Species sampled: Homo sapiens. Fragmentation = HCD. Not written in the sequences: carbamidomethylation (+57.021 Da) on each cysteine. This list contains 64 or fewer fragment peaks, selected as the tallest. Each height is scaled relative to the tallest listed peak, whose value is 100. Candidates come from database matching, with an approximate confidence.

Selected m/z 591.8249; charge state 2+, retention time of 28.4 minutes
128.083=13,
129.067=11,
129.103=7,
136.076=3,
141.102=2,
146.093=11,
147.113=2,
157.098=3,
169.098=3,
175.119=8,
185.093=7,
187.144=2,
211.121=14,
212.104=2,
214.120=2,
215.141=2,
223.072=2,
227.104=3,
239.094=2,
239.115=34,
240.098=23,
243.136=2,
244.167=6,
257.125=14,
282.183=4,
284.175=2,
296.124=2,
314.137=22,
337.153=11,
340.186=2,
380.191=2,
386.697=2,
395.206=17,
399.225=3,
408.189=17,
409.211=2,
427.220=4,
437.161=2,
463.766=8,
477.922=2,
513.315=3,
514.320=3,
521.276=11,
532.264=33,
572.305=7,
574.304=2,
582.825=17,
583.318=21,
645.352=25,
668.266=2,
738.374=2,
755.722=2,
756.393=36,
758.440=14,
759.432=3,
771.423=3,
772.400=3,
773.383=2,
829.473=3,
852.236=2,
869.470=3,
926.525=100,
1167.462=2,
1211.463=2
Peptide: QQPALIHGYR 99%
Modifications: none | Formula: C53H83N17O14 | Theoretical neutral mass: 1181.6305 Da | Mass error: +4.0 ppm | Intensity explained: 64% | Backbone bonds with an ion: 7 of 9 | Organism: Homo sapiens | Precursor neutral mass: 1181.635 Da | Order taken from the database: G8-Y9
Interpreted peaks: 136.076 (immonium Y); 141.102 (int PA-CO); 169.098 (int PA); 175.119 (y1); 239.115 (b2-H2O); 240.098 (b2-NH3); 257.125 (b2); 282.183 (int PAL); 337.153 (b3-NH3); 395.206 (y3); 408.189 (b4-NH3); 463.766 (y8++); 521.276 (b5-NH3); 532.264 (y4); 582.825 (parent-H2O++); 583.318 (parent-NH3++); 645.352 (y5); 758.440 (y6); 771.423 (b7-NH3); 829.473 (y7); 926.525 (y8)